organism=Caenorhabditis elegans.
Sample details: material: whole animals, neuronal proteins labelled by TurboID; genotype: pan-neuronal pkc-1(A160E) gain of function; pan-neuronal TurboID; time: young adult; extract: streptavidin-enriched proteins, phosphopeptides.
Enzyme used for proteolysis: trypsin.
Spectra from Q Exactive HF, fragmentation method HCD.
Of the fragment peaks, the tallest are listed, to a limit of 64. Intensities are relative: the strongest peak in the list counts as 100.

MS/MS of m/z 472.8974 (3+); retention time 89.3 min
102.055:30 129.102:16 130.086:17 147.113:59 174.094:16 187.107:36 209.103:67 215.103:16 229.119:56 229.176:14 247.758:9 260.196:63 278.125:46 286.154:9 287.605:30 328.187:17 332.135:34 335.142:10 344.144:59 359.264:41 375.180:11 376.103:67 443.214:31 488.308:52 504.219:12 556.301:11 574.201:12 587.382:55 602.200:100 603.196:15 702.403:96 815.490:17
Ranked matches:
1) AHS[Phospho]PEIDVEVIK - 99%
Mods: phosphorylation on S3
Elemental formula: C59H98N15O23P
Precursor mass error: +0.4 ppm
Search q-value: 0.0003
From protein: MATH domain-containing protein (CELE_F30F8.5, A5JYV7)
Precursor neutral mass: 1415.670 Da
Order taken from the database: A1-H2, P4-E5
Peak annotations:
| m/z | ion |
|---|---|
| 102.055 | imm(E) |
| 129.102 | y1-H2O |
| 130.086 | y1-NH3 |
| 147.113 | y1 |
| 187.107 | internal DV-CO |
| 209.103 | b2 |
| 215.103 | internal DV |
| 229.119 | internal ID |
| 260.196 | y2 |
| 278.125 | b3-H3PO4 |
| 328.187 | internal IDV |
| 344.144 | internal DVE |
| 359.264 | y3 |
| 375.180 | b4-H3PO4 |
| 376.103 | b3 |
| 443.214 | internal DVEV |
| 488.308 | y4 |
| 504.219 | b5-H3PO4 |
| 574.201 | a5 |
| 587.382 | y5 |
| 602.200 | b5 |
| 702.403 | y6 |
| 815.490 | y7 |